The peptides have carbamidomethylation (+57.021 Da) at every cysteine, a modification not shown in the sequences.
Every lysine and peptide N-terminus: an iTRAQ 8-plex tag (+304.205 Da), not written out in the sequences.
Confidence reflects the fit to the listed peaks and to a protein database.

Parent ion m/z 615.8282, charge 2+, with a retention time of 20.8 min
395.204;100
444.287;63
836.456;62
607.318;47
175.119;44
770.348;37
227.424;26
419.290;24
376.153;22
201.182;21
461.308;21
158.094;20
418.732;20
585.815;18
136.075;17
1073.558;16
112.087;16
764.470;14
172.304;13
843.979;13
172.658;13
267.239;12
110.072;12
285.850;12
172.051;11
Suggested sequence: RPYDYGR 70%; anything else 30%
Precursor neutral mass: 1229.642 Da
Fragment ions:
112.087 → Imm-R-NH3
136.075 → Imm-Y
158.094 → y1-NH3
175.119 → y1
376.153 → internal-PYD
395.204 → y3
418.732 → b4^2
607.318 → precursor-NH3^2
770.348 → y6
836.456 → b4

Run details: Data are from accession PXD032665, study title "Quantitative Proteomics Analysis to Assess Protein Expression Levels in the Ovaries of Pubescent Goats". organism=Capra hircus. Experimental condition: strain: Anhui white goat; material: ovary; itraq mix: prepubertal and pubertal ovaries. The protein sample was treated with trypsin for digestion. For these measurements the instrument was Q Exactive HF.